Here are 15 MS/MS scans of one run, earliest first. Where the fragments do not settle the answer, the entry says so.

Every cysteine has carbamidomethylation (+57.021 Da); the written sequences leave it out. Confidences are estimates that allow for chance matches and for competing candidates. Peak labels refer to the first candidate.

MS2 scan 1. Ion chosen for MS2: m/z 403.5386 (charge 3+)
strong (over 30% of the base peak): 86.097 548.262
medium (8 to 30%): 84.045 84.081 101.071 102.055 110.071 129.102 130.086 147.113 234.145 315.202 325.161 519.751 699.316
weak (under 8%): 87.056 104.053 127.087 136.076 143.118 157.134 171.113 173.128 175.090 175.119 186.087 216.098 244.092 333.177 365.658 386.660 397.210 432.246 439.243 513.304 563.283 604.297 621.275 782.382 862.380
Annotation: 84.045 immonium Q-NH3; 84.081 immonium K-NH3; 86.097 immonium L/I; 87.056 immonium N; 101.071 immonium Q; 129.102 y1-H2O; 130.086 y1-NH3; 136.076 immonium Y; 143.118 a2; 147.113 y1; 171.113 b2; 186.087 internal-GGA; 234.145 y2; 397.210 y3; 519.751 y9^2+; 548.262 y10^2+; 782.382 y6
Rank 1: IGGAQNRN(+0.98)YSK
Certainty: 60%
Other candidates: IGGAQN(+0.98)RNYSK (35%)
These differ only in where the modification sits.
Source protein: Macrophage migration inhibitory factor (Mif, P34884)

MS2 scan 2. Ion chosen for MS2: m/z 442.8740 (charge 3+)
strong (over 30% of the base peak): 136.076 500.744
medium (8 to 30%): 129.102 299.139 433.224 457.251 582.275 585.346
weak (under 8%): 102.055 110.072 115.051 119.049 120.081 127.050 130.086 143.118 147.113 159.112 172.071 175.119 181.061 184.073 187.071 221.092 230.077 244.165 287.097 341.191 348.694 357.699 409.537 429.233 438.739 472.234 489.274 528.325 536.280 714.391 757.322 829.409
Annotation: 102.055 immonium E; 115.051 internal-GG; 129.102 y1-H2O; 130.086 y1-NH3; 136.076 immonium Y; 147.113 y1; 172.071 internal-GGG; 187.071 internal-EG; 221.092 internal-YG; 230.077 internal-GGN(+0.98); 244.165 y2; 287.097 internal-GGGN(+0.98); 299.139 a2; 348.694 y7-H2O^2+; 357.699 y7^2+; 472.234 y10^2+; 500.744 y11^2+; 528.325 y5; 582.275 y12^2+; 585.346 y6; 714.391 y7; 829.409 y8
Rank 1: YYGGGN(+0.98)EGGRAPK
Certainty: 98%
Other candidates: none in contention
Modifications: deamidation on N6
Elemental formula: C57H83N17O20
Calculated mass: 1325.6000 Da
Source protein: Heterogeneous nuclear ribonucleoprotein L (Hnrnpl, Q8R081)

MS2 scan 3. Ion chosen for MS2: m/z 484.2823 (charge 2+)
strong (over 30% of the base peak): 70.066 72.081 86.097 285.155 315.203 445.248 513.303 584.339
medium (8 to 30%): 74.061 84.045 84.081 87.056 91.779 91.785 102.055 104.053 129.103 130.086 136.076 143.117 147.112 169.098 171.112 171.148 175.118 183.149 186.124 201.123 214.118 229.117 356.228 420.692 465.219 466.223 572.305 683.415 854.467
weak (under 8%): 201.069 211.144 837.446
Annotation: 70.066 immonium P; 72.081 immonium V; 74.061 immonium T; 84.081 immonium K-NH3; 86.097 immonium L/I; 87.056 immonium N; 129.103 y1-H2O; 130.086 y1-NH3; 143.117 a2; 147.112 y1; 169.098 internal-AP; 171.112 b2; 186.124 internal-NV-CO; 201.123 y2-NH3; 214.118 internal-NV; 285.155 b3; 315.203 y3; 513.303 y5; 584.339 y6; 837.446 y9-NH3; 854.467 y9
Rank 1: LGNVAPTPAK
Certainty: 99%
Other candidates: none in contention
Modifications: none
Elemental formula: C43H74N12O13
Calculated mass: 966.5498 Da
Source protein: Treacle protein (Tcof1, O08784)

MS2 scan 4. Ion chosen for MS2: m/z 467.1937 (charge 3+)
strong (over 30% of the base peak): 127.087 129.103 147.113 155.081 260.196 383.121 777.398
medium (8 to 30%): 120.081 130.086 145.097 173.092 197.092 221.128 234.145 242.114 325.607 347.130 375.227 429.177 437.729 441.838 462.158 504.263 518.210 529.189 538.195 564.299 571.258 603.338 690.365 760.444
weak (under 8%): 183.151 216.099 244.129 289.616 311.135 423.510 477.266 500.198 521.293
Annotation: 129.103 y1-H2O; 130.086 y1-NH3; 147.113 y1; 234.145 y2; 429.177 y13^3+; 477.266 y5; 529.189 y11-H2O^2+; 538.195 y11^2+; 564.299 y6
Rank 1: NPLGDDDASATASK with a calcium ion in place of two protons (+37.947 Da) (unlocalised)
Certainty: 40%
Other candidates: none in contention

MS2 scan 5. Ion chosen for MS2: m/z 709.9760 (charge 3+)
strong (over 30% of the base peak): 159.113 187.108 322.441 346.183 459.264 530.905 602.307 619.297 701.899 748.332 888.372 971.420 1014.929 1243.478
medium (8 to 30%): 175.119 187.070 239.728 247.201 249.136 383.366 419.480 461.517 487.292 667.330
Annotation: 159.113 a2; 175.119 y1; 187.070 internal-GE; 187.108 b2; 346.183 y4; 459.264 y5; 619.297 y6; 748.332 y7; 971.420 y17^2+; 1014.929 y18^2+; 1243.478 y11
Rank 1: VSGELQRN(+0.98)GYDCECLGGGR
Certainty: 85%
Other candidates: none in contention
Modifications: deamidation on N8
Elemental formula: C84H134N28O33S2
Calculated mass: 2126.9110 Da
Source protein: 14 kDa phosphohistidine phosphatase (Phpt1, Q9DAK9)

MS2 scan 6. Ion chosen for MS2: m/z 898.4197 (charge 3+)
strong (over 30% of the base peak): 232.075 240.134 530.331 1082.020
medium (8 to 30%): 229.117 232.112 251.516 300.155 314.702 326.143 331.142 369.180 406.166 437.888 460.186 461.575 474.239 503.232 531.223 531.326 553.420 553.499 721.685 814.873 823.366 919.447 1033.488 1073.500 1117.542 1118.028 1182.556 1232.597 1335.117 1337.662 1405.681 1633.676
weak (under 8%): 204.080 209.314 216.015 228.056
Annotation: 204.080 a2; 229.117 internal-VE; 232.075 b2; 300.155 internal-VEA; 331.142 b3; 460.186 b4; 474.239 internal-ICSL; 503.232 a5; 530.331 y5; 531.223 b5; 919.447 y18^2+; 1033.488 y21^2+; 1073.500 y22-NH3^2+; 1082.020 y22^2+; 1117.542 y23^2+
Rank 1: ACVEAPGGNPICSLHDQGAGGN(+0.98)GNVLK
Certainty: 85%
Other candidates: none in contention
Modifications: deamidation on N22
Elemental formula: C110H177N35O40S2
Calculated mass: 2692.2333 Da
Source protein: Phosphoribosylformylglycinamidine synthase (Pfas, Q5SUR0)

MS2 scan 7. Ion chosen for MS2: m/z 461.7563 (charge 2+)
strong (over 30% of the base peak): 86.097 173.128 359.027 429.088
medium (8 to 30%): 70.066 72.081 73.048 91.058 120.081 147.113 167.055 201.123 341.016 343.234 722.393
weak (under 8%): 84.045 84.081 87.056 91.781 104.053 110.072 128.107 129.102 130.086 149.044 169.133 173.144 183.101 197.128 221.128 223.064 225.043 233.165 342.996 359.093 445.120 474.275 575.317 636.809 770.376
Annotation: 70.066 immonium P; 72.081 immonium V; 84.081 immonium K-NH3; 86.097 immonium L/I; 104.053 immonium M; 120.081 immonium F; 129.102 y1-H2O; 130.086 y1-NH3; 147.113 y1; 169.133 internal-PV-CO; 173.128 a2; 197.128 internal-PV; 201.123 b2; 343.234 y3; 474.275 y4; 575.317 y5; 722.393 y6
Rank 1: SLFTMPVK
Certainty: 99%
Other candidates: none in contention
Modifications: none
Elemental formula: C43H71N9O11S
Calculated mass: 921.4994 Da
Source protein: Cell adhesion molecule 2 (Cadm2, Q8BLQ9)

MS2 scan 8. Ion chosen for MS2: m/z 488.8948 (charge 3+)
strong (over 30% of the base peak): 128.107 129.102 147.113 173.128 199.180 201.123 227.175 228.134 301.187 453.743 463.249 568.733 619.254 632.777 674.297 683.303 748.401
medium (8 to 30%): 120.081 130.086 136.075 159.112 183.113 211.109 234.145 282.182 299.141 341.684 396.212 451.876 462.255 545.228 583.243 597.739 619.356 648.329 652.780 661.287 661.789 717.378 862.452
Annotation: 120.081 immonium F; 129.102 y1-H2O; 130.086 y1-NH3; 136.075 immonium Y; 147.113 y1; 173.128 a2; 183.113 b2-H2O; 201.123 b2; 282.182 b3-H2O; 463.249 b4; 583.243 y9^2+; 632.777 y10^2+; 674.297 y11-H2O^2+; 683.303 y11^2+
Rank 1: VTVYELENFQGK with a calcium ion in place of two protons (+37.947 Da); the site is not settled
Certainty: 40%
Other candidates: none in contention

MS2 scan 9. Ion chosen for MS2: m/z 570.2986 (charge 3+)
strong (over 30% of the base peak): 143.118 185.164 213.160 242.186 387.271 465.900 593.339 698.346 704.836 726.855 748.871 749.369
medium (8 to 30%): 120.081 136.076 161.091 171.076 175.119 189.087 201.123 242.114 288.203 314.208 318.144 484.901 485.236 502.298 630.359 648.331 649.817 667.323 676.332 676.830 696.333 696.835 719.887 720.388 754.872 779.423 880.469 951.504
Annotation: 136.076 immonium Y; 175.119 y1; 185.164 a2; 201.123 internal-VT; 213.160 b2; 288.203 y2; 314.208 b3; 318.144 internal-PGY; 387.271 y3; 465.900 y12^3+; 502.298 y4; 630.359 y5; 649.817 y11^2+; 698.346 y12^2+; 748.871 y13^2+; 749.369 y13^2+ M+1
Rank 1: LVTPGYVPTEQDVLR and a sodium ion in place of a proton (+21.982 Da), position not fixed by the fragments
Certainty: 90%
Other candidates: none in contention
Source protein: Guanine nucleotide-binding protein G(t) subunit alpha-1 (Gnat1, P20612)

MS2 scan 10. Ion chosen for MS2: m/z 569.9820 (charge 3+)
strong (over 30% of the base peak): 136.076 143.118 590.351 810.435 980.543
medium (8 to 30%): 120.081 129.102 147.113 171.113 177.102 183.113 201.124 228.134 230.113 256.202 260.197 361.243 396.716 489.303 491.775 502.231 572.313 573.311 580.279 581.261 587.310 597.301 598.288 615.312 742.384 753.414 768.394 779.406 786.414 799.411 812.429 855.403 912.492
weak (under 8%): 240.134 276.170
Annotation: 129.102 y1-H2O; 136.076 immonium Y; 143.118 internal-IG-CO; 147.113 y1; 171.113 internal-IG; 183.113 internal-SL-H2O; 201.124 internal-SL; 228.134 internal-GLG; 230.113 internal-TQ; 260.197 y2; 361.243 y3; 396.716 y7-H2O^2+; 489.303 y4; 502.231 b5; 590.351 y5; 597.301 b6-H2O; 598.288 b6-NH3; 615.312 b6; 753.414 y6; 768.394 b8-NH3; 810.435 y7; 980.543 y9
Rank 1: VNNSSLIGLGYTQTLK
Certainty: 99%
Other candidates: none in contention
Modifications: none
Elemental formula: C75H126N20O25
Calculated mass: 1706.9203 Da
Source protein: Non-selective voltage-gated ion channel VDAC1 (Vdac1, Q60932)

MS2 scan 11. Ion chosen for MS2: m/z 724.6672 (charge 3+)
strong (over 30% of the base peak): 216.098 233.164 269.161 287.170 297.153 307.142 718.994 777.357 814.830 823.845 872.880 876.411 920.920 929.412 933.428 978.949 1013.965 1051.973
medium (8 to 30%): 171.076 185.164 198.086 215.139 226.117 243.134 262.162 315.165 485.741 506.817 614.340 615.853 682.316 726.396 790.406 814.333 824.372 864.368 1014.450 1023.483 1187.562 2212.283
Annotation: 198.086 b3-H2O; 216.098 b3; 226.117 internal-AGP; 287.170 a4; 297.153 b4-H2O; 307.142 y2; 315.165 b4; 718.994 prec-NH3^3+; 814.333 y14-H2O^2+; 814.830 y14-NH3^2+; 872.880 y15^2+; 929.412 y16^2+; 978.949 y17^2+
Rank 1: AGSVLVQAGPWVGYEQANCK and a calcium ion in place of two protons (+37.947 Da), position not fixed by the fragments
Certainty: 40%
Other candidates: none in contention

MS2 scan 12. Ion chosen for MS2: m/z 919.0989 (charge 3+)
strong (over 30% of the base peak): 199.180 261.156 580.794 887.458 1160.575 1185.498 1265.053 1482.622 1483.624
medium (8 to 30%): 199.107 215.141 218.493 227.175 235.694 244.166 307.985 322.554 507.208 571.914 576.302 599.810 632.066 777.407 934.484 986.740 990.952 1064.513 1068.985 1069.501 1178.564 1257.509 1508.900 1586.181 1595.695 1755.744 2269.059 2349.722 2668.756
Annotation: 199.180 a2; 215.141 internal-LT; 227.175 b2; 261.156 y2; 576.302 y5; 580.794 y11^2+; 934.484 y9; 1160.575 y11; 1185.498 b10; 1265.053 y23^2+; 1482.622 b13; 1483.624 b13 M+1; 1595.695 b14
Rank 1: LIDDYGVEEEPAELPEGTSLTVDNK with a sodium ion in place of a proton (+21.982 Da); the site is not settled
Certainty: 40%
Other candidates: none in contention

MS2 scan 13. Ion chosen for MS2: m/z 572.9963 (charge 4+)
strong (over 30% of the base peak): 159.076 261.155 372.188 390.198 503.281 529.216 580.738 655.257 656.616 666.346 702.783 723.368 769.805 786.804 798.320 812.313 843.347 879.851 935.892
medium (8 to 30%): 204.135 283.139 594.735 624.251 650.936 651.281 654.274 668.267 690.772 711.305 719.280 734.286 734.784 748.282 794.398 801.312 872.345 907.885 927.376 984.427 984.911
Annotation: no assignments
Rank 1: not identified

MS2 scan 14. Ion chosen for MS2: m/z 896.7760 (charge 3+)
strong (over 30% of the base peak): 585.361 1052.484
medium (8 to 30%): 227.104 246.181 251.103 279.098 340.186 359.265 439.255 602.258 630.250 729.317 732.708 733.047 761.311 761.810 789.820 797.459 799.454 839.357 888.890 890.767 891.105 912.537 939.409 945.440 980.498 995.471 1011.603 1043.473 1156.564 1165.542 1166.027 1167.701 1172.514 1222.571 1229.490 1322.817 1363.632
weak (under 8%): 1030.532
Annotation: 227.104 internal-PE; 246.181 y2; 251.103 a2; 279.098 b2; 340.186 internal-PEL; 359.265 y3; 439.255 internal-PELV; 585.361 y5; 602.258 a5; 630.250 b5; 729.317 b6; 761.311 b13^2+; 761.810 b13^2+ M+1; 789.820 b14^2+; 799.454 y7; 839.357 b15^2+; 888.890 b16^2+; 890.767 prec-H2O^3+; 891.105 prec-NH3^3+; 912.537 y8; 945.440 b17^2+; 980.498 y18^2+; 1011.603 y9; 1043.473 b9; 1052.484 b19^2+; 1165.542 b21^2+; 1167.701 y11
Rank 1: DYVDHVSQVEPVDGVVLVDPELVK with a potassium ion in place of a proton (+37.956 Da) (unlocalised)
Certainty: 90%
Other candidates: none in contention
Source protein: S-arrestin (Sag, P20443)

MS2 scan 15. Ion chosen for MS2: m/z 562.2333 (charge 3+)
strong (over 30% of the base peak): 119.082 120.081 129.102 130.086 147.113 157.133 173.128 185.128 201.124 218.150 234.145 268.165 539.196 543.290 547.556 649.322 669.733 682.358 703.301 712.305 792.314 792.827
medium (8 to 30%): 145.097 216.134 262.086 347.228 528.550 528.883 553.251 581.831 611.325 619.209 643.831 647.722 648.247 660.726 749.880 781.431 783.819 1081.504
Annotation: 120.081 immonium F; 129.102 y1-H2O; 130.086 y1-NH3; 147.113 y1; 216.134 y2-H2O; 234.145 y2; 262.086 b2; 347.228 y3; 528.550 y14^3+; 528.883 y14^3+ M+1; 703.301 y13-H2O^2+; 712.305 y13^2+; 792.314 y14^2+
Rank 1: TCGFDFSGALEDISK and a calcium ion in place of two protons (+37.947 Da), position not fixed by the fragments
Certainty: 40%
Other candidates: none in contention

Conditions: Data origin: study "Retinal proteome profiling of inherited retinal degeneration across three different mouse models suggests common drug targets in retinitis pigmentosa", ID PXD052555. Organism(s): Mus musculus. Retinal proteomes of inherited retinal degeneration mouse models were compared with age- and sex-matched wild-type mice to find shared disease pathways and possible drug targets in retinitis pigmentosa. This set holds the rd10 cohort reared in darkness to postnatal day 28, then moved to cyclic light and sampled at postnatal day 38, with 6 rd10 and 6 wild-type retinas analysed by data-dependent acquisition. Recorded for this sample: material: retina; genotype: wild type; health: healthy; time: postnatal day 38; setting: dark rearing to postnatal day 28, then cyclic light rearing for 9 days; sex: male. The proteins were cleaved with trypsin. Mass spectrometer Q Exactive, fragmentation HCD.